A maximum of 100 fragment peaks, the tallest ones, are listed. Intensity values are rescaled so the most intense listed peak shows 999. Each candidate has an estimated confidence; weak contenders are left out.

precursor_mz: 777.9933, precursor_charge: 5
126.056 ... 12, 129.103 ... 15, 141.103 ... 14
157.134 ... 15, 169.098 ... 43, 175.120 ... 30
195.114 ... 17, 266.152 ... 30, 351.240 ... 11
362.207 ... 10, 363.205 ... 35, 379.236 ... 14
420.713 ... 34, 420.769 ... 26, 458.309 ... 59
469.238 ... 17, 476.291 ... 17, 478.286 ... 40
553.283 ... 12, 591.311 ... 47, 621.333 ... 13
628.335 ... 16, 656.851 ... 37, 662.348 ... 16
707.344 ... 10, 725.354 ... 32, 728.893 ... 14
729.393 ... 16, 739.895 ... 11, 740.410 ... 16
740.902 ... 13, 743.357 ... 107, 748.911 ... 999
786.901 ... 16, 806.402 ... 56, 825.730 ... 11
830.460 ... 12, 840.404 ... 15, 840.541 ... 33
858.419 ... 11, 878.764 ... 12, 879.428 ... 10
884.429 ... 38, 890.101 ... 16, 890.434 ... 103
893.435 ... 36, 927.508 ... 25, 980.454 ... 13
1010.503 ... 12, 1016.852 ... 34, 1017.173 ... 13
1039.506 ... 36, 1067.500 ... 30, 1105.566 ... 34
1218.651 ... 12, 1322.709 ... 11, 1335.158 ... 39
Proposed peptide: N[Deamidated]GKLEEAPPPALPPPPRPVADKDTSNESSSGSATQNTK
Confidence: 0.90
Mods: deamidation on N1
Chemical formula: C164H265N47O62
Precursor mass error: +7.0 ppm
Share of listed intensity explained: 25%
Protein match: Muscarinic acetylcholine receptor M4 (CHRM4, P08173)
Residues the ladder does not order: N1-A7, P10-A11, P13-E27, G31-S32, T34-Q35, N36-K38
Ions assigned: 362.207 (y3), 591.311 (y5), 662.348 (y6), 806.402 (y8), 893.435 (y9), 980.454 (y10), 1067.500 (y11), 890.101 (y26^3), 743.357 (b7), 840.404 (b8), 420.713 (b8^2), 469.238 (b9^2), 1105.566 (b11), 553.283 (b11^2), 1218.651 (b12), 129.103 (y1-18), 725.354 (b7-18), 266.152 (int. APP), 363.205 (int. APPP), 379.236 (int. PPAL), 476.291 (int. PPPAL)

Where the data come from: The sample analysed here came from Homo sapiens. Proteins were cut into peptides with trypsin. The data were collected using HCD fragmentation.